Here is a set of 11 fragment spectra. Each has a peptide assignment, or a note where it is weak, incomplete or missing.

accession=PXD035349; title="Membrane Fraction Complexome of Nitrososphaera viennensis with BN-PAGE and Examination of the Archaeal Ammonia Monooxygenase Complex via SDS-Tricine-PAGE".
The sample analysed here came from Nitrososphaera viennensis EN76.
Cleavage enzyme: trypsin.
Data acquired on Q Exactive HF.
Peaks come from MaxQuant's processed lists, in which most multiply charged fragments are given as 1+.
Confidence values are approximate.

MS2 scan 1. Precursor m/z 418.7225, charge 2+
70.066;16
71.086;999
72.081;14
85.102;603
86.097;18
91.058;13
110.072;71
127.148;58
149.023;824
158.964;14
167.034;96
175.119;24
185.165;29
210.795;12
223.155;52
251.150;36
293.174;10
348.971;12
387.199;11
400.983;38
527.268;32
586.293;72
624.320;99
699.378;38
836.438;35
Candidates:
#1 HLAQPDR | 0.90
Modifications: none; Monoisotopic mass: 835.4300 Da; Mass error: +0.5 ppm; Order not shown by the fragments: A3-Q4, P5-D6
Ions assigned: {"y5": 586.29, "H immonium": 110.07, "a2": 223.16, "y6": 699.38, "b2": 251.15, "prec": 836.44, "y1": 175.12, "L/I immonium": 86.10, "P immonium": 70.07, "y3": 387.20}

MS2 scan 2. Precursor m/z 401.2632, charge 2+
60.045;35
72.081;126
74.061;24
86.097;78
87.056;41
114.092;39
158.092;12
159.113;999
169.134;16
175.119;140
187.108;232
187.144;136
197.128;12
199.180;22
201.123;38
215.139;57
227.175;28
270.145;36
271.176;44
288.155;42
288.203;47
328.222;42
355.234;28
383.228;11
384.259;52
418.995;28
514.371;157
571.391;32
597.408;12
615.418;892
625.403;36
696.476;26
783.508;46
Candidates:
#1 SVTILIR | 0.95
Modifications: none; Monoisotopic mass: 800.5120 Da; Mass error: -0.2 ppm; Order not shown by the fragments: S1-V2
Ions assigned: {"a2": 159.11, "y5": 615.42, "b2": 187.11, "y4": 514.37, "y1": 175.12, "TI-CO internal": 187.14, "V immonium": 72.08, "L/I immonium": 86.10, "TI internal": 215.14, "y3-NH3": 384.26, "y2": 288.20, "y2-NH3": 271.18, "b3": 288.16, "TIL internal": 328.22, "VT internal": 201.12, "b3-H2O": 270.15, "a1": 60.05, "IL internal": 227.18, "y6-H2O": 696.48, "T immonium": 74.06, "IL-CO internal": 199.18, "y5-H2O": 597.41, "y1-NH3": 158.09, "TI-H2O internal": 197.13, "b4-H2O": 383.23}

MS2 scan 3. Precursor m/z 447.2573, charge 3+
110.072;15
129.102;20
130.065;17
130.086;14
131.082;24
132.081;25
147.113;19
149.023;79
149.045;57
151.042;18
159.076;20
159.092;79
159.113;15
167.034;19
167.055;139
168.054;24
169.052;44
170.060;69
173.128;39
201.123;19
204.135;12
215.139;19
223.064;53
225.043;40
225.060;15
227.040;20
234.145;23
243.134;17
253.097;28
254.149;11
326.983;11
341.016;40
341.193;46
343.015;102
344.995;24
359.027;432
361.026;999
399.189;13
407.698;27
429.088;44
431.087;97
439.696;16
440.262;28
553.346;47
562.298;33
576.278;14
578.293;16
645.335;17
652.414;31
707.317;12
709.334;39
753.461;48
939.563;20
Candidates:
#1 ASLESVTVIVHGK | 0.90
Modifications: none; Monoisotopic mass: 1338.7507 Da; Mass error: -0.5 ppm; Order not shown by the fragments: A1-S2, L3-E4, S5-V6
Ions assigned: {"y7": 753.46, "y5": 553.35, "y3": 341.19, "y6": 652.41, "y4": 440.26, "a2": 131.08, "y9": 939.56, "b2": 159.08, "y1-H2O": 129.10, "y1": 147.11, "H immonium": 110.07, "y1-NH3": 130.09, "y2": 204.14, "b3-H2O": 254.15}

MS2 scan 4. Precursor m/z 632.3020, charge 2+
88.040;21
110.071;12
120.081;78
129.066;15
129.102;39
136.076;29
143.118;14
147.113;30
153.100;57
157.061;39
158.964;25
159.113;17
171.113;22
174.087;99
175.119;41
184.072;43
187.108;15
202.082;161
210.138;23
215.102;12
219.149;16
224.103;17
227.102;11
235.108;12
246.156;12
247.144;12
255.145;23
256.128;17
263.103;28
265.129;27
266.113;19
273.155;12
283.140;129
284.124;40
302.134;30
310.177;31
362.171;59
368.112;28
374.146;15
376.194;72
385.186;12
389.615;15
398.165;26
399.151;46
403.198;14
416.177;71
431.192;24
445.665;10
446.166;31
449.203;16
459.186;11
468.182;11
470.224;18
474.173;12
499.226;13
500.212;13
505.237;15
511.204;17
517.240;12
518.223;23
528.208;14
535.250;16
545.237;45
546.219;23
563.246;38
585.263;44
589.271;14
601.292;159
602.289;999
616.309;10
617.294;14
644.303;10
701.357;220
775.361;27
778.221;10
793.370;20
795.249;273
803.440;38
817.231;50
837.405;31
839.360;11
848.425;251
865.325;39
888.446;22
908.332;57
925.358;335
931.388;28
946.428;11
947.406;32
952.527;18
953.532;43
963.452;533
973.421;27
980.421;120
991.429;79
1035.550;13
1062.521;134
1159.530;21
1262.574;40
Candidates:
#1 NSVDFVPESGGR | 0.99
Modifications: none; Monoisotopic mass: 1262.5891 Da; Mass error: +0.3 ppm; Order not shown by the fragments: N1-S2, S9-G11
Ions assigned: {"y6": 602.29, "y9": 963.45, "y8": 848.43, "y7": 701.36, "b2": 202.08, "y10": 1062.52, "b3-H2O": 283.14, "a2": 174.09, "F immonium": 120.08, "y4": 376.19, "b4": 416.18, "VDF internal": 362.17, "b4-NH3": 399.15, "b5-H2O": 545.24, "y6-NH3": 585.26, "b2-H2O": 184.07, "y1": 175.12, "b3-NH3": 284.12, "b5": 563.25, "SVD internal": 302.13, "DF internal": 263.10, "b4-H2O": 398.17, "b5-NH3": 546.22, "D immonium": 88.04, "SV-CO internal": 159.11, "SVDF internal": 449.20, "a5": 535.25, "FV-CO internal": 219.15, "y5": 505.24, "SV internal": 187.11, "a3": 273.16, "FV internal": 247.14, "VD internal": 215.10, "DF-CO internal": 235.11, "y9-NH3": 946.43, "PE internal": 227.10, "b6-H2O": 644.30}

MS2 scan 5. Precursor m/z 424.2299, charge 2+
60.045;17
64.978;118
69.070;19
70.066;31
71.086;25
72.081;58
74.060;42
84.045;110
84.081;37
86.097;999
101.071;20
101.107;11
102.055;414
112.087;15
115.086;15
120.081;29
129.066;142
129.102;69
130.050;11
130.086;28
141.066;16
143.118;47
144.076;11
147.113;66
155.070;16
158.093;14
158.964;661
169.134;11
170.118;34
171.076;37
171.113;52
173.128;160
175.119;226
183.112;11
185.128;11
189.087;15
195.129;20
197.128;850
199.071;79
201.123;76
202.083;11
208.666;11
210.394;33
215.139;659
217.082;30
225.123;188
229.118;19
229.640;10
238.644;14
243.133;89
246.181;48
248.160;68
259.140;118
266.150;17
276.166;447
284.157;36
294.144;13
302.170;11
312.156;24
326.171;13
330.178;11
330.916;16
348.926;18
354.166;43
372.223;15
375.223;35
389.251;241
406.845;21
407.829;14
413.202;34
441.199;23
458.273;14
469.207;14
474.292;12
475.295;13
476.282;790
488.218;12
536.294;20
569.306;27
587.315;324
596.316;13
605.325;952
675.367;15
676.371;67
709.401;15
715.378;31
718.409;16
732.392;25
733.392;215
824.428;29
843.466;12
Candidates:
#1 EIESITR | 0.99
Modifications: none; Monoisotopic mass: 846.4447 Da; Mass error: +0.6 ppm; Order not shown by the fragments: none
Ions assigned: {"L/I immonium": 86.10, "y5": 605.33, "y4": 476.28, "a2": 215.14, "y2": 276.17, "a1": 102.06, "y5-H2O": 587.32, "y3": 389.25, "y1": 175.12, "b2-H2O": 225.12, "SI-CO internal": 173.13, "y2-NH3": 259.14, "E-H2O immonium": 84.05, "b2": 243.13, "ES-H2O internal": 199.07, "SI internal": 201.12, "b3-H2O": 354.17, "T immonium": 74.06, "ES internal": 217.08, "b4-H2O": 441.20, "S immonium": 60.05, "y6": 718.41, "y3-NH3": 372.22, "ES-CO internal": 189.09, "R-NH3 immonium": 112.09, "y1-NH3": 158.09, "y4^2+": 238.64, "y4-H2O": 458.27, "SIT internal": 302.17, "SI-H2O internal": 183.11, "y4-H2O^2+": 229.64}

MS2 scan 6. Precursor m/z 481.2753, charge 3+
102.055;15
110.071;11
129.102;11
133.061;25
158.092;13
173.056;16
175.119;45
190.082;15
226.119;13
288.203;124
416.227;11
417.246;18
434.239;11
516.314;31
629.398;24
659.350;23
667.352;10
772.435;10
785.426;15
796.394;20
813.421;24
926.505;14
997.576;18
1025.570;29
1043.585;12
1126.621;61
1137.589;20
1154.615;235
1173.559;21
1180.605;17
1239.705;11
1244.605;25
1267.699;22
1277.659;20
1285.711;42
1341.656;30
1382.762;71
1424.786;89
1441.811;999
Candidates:
#1 RLEREELVEIR | 0.99
Modifications: none; Monoisotopic mass: 1440.8049 Da; Mass error: -0.6 ppm; Order not shown by the fragments: L2-E3, R4-E6
Ions assigned: {"prec": 1441.81, "b9": 1154.62, "y2": 288.20, "a9": 1126.62, "y1": 175.12, "y10": 1285.71, "y4": 516.31, "b8": 1025.57, "y5": 629.40, "b6": 813.42, "b10": 1267.70, "b9-NH3": 1137.59, "b6-NH3": 796.39, "y3": 417.25, "a8": 997.58, "a6": 785.43, "E immonium": 102.06, "b7": 926.51, "y1-NH3": 158.09, "y8": 1043.59, "a10": 1239.71, "b5-NH3": 667.35}

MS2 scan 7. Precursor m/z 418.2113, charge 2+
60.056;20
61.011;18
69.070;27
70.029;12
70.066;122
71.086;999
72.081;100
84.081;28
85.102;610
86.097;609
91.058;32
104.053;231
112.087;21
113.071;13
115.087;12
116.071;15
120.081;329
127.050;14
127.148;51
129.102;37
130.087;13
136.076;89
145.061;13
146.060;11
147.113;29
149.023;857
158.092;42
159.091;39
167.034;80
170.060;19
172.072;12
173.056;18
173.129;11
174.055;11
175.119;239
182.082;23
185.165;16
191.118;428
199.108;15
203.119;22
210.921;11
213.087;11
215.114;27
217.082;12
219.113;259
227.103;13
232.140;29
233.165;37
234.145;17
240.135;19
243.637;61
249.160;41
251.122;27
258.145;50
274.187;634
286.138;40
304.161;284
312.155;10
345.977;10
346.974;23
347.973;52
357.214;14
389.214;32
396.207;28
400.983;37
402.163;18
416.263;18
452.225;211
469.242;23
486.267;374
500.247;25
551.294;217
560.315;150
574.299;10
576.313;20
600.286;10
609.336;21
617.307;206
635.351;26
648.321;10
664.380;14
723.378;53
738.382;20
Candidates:
#1 AFMPDVR | 0.99
Modifications: none; Monoisotopic mass: 834.4058 Da; Mass error: +2.7 ppm; Order not shown by the fragments: A1-F2
Ions assigned: {"y2": 274.19, "a2": 191.12, "y4": 486.27, "F immonium": 120.08, "b2": 219.11, "y1": 175.12, "M immonium": 104.05, "y5": 617.31, "P immonium": 70.07, "V immonium": 72.08, "y4^2+": 243.64, "y1-NH3": 158.09, "y3": 389.21, "y4-NH3": 469.24, "R-NH3 immonium": 112.09, "y5-NH3": 600.29, "PDV internal": 312.16}

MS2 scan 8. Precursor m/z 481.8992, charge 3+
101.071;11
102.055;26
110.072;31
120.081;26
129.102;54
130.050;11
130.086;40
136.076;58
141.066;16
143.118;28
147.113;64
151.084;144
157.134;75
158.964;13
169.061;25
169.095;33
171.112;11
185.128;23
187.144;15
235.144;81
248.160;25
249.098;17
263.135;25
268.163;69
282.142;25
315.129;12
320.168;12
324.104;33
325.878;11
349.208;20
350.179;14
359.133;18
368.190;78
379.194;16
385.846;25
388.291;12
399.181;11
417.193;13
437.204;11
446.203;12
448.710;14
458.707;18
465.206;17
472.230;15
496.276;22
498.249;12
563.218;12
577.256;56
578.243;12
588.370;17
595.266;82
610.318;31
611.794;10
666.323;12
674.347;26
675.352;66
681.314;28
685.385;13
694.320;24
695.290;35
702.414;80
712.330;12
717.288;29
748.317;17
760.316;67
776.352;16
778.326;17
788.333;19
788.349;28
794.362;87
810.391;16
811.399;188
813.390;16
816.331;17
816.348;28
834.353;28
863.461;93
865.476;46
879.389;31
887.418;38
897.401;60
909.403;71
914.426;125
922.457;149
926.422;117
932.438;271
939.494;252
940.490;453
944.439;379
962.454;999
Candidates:
#1 EGEQHPGVNFTTK | 0.90
Modifications: none; Monoisotopic mass: 1442.6790 Da; Mass error: -2.2 ppm; Order not shown by the fragments: E1-H5, P6-V8
Ions assigned: {"y8": 863.46, "y1": 147.11, "y1-H2O": 129.10, "y1-NH3": 130.09, "H immonium": 110.07, "y5": 610.32, "b7-H2O": 717.29, "F immonium": 120.08, "a1": 102.06, "b2-H2O": 169.06, "y2": 248.16, "y4": 496.28, "y3": 349.21, "b5-H2O": 563.22, "Q immonium": 101.07}

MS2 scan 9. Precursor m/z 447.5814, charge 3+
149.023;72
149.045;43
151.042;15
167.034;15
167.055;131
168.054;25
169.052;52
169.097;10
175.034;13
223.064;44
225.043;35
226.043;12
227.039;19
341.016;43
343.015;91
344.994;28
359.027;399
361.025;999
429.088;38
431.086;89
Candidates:
#1 NFDLVQVLQKH | 0.60
Ions assigned: nothing assigned

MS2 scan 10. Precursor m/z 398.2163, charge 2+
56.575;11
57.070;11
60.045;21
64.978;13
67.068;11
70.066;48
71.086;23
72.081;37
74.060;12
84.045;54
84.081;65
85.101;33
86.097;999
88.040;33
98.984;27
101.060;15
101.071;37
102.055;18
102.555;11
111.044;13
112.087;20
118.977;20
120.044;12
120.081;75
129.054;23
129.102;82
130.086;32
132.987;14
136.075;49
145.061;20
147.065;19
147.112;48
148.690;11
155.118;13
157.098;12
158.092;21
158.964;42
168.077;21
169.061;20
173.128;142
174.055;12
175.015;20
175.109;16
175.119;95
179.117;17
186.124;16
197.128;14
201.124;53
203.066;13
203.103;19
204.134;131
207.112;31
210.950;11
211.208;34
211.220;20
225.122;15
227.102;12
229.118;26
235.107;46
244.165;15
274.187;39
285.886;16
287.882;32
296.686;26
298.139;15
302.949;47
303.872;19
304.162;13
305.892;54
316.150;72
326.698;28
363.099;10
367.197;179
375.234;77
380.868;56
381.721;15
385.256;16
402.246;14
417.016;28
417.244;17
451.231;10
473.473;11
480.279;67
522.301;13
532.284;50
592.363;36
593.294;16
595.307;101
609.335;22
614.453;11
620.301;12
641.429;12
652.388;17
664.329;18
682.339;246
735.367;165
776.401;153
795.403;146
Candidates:
#1 LSDIYGK | 0.99
Modifications: none; Monoisotopic mass: 794.4174 Da; Mass error: +0.8 ppm; Order not shown by the fragments: none
Ions assigned: {"L/I immonium": 86.10, "y6": 682.34, "y3": 367.20, "a2": 173.13, "y2": 204.13, "y5": 595.31, "y1-H2O": 129.10, "b3": 316.15, "y4": 480.28, "K-NH3 immonium": 84.08, "b2": 201.12, "Y immonium": 136.08, "y1": 147.11, "D immonium": 88.04, "y1-NH3": 130.09, "DI internal": 229.12, "S immonium": 60.05, "y6-H2O": 664.33, "y2-H2O": 186.12, "b3-H2O": 298.14, "SD internal": 203.07}

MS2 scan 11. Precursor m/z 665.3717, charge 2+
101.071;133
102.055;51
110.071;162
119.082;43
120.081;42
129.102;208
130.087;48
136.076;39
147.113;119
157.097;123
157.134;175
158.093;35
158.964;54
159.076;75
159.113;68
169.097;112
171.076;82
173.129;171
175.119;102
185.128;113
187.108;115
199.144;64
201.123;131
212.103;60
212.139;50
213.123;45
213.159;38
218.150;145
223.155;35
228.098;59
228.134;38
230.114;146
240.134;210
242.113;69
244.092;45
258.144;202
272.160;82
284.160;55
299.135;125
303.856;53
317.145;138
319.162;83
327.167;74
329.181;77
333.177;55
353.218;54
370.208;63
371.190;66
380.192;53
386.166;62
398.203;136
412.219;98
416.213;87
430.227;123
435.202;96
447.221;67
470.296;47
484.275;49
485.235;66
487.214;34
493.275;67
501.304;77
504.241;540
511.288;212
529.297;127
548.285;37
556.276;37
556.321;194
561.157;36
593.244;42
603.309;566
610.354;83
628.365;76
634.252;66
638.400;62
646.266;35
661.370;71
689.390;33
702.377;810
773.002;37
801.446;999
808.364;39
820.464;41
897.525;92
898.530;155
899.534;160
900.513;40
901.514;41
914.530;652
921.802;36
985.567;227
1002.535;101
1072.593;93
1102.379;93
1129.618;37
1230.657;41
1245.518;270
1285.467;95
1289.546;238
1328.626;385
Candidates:
#1 VGTSALVVVGNDAK | 0.99
Modifications: none; Monoisotopic mass: 1328.7300 Da; Mass error: -0.9 ppm; Order not shown by the fragments: none
Ions assigned: {"y8": 801.45, "y7": 702.38, "y9": 914.53, "y6": 603.31, "y5": 504.24, "y10": 985.57, "b6-H2O": 511.29, "b3-H2O": 240.13, "a2": 129.10, "b3": 258.14, "AL-CO internal": 157.13, "y2": 218.15, "GTSA internal": 317.15, "b5-H2O": 398.20, "y2-NH3": 201.12, "b6": 529.30, "b2": 157.10, "y1": 147.11, "AL internal": 185.13, "y11": 1072.59, "b5": 416.21, "b7-H2O": 610.35, "SAL internal": 272.16, "a6": 501.30, "b7": 628.37, "GT internal": 159.08, "b4-H2O": 327.17, "y4": 447.22, "VV internal": 199.14, "VVGN internal": 370.21, "VGND internal": 386.17, "y3": 333.18, "y1-NH3": 130.09, "y13": 1230.66, "LV internal": 213.16, "y5-NH3": 487.21}